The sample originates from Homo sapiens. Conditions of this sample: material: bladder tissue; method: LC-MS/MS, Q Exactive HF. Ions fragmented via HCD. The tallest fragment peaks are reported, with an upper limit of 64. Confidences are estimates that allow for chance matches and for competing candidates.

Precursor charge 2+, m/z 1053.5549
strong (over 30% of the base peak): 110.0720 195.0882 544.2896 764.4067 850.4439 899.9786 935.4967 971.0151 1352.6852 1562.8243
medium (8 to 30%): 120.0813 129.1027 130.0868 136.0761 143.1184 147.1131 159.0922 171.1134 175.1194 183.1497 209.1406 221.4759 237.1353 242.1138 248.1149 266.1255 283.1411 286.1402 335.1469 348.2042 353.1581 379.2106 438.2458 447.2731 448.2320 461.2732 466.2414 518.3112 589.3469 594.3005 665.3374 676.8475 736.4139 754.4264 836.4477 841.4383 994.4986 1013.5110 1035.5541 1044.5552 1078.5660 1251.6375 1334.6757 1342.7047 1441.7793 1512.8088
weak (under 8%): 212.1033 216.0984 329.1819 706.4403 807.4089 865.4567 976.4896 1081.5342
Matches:
1. HGASIQAVTESGLTPIHVAAF | almost certain
PTMs: none
Calculated mass: 2105.0906 Da
Mass error: +2.2 ppm
Backbone bonds with an ion: 17 of 20
Protein match: Ankyrin-3 (ANK3, Q12955)
Organism: Homo sapiens
Observed mass: 2105.095 Da
Matched peaks:
| m/z | ion |
|---|---|
| 110.0720 | imm H |
| 120.0813 | imm F |
| 143.1184 | internal-AV-28 |
| 171.1134 | internal-AV |
| 195.0882 | b_2 |
| 209.1406 | internal-HV-28 |
| 216.0984 | internal-GAS |
| 237.1353 | internal-HV |
| 248.1149 | b_3-18 |
| 266.1255 | b_3 |
| 329.1819 | internal-SIQ |
| 335.1469 | b_4-18 |
| 348.2042 | internal-PIH |
| 353.1581 | b_4 |
| 379.2106 | internal-HVAA |
| 438.2458 | a_5 |
| 447.2731 | internal-PIHV |
| 448.2320 | b_5-18 |
| 466.2414 | b_5 |
| 518.3112 | internal-PIHVA |
| 544.2896 | y_5 |
| 589.3469 | internal-PIHVAA |
| 594.3005 | b_6 |
| 665.3374 | b_7 |
| 676.8475 | b_14(2+) |
| 736.4139 | a_8 |
| 754.4264 | y_7 |
| 764.4067 | b_8 |
| 841.4383 | b_17-18(2+) |
| 850.4439 | b_17(2+) |
| 865.4567 | b_9 |
| 899.9786 | b_18(2+) |
| 935.4967 | b_19(2+) |
| 971.0151 | b_20(2+) |
| 976.4896 | b_10-18 |
| 994.4986 | b_10 |
| 1044.5552 | p-18(2+) |
| 1081.5342 | b_11 |
| 1251.6375 | b_13 |
| 1334.6757 | b_14-18 |
| 1342.7047 | y_13 |
| 1352.6852 | b_14 |
| 1441.7793 | y_14 |
| 1512.8088 | y_15 |
| 1562.8243 | b_16 |